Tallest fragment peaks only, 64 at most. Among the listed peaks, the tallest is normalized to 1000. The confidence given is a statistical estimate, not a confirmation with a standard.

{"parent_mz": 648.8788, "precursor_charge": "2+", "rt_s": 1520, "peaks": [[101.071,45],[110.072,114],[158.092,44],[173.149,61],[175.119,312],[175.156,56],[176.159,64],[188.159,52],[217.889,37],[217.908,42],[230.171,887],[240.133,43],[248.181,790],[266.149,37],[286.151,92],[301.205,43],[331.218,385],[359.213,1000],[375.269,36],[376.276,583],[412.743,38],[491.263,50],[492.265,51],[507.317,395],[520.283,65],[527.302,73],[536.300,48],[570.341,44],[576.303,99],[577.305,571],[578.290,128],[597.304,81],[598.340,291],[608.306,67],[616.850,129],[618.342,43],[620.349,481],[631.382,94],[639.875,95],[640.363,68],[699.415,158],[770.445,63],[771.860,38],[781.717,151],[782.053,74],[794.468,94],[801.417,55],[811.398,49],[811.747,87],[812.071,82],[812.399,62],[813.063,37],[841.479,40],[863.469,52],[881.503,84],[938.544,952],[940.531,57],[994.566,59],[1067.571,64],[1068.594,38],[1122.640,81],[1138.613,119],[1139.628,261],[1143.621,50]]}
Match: (tmt)-EPAAPVSIQR (0.99)
Modifications: a TMT 6/10/11-plex tag on the N-terminus
Formula: C54[13C]4H98N15[15N]O17
Theoretical neutral mass: 1295.7400 Da
Backbone bonds with an ion: 8 of 9
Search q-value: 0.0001
Source protein: LIM and SH3 domain protein 1 (Lasp1, Q99MZ8)
Organism: Rattus norvegicus
Measured neutral mass: 1295.743 Da
Peak assignments:
ion	m/z
imm. Q	101.071
y1-NH3	158.092
y1	175.119
cleaved tag	230.171
int(PAA)	240.133
y2-NH3	286.151
a1	331.218
b1	359.213
y8-NH3^2	412.743
b3	527.302
b4	598.340
precursor-H2O^2	639.875
precursor-NH3^2	640.363
y6	699.415
y7	770.445
b6	794.468
y8	841.479
b7-H2O	863.469
b7	881.503
y9	938.544
b8	994.566
b9	1122.640

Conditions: Origin (species): Rattus norvegicus. The sample: material: adenohypophysis; multiplexed conditions: negative control and GnRH (gonadorelin) treated. The protease here was trypsin. Instrument: Q Exactive HF; fragmentation: HCD.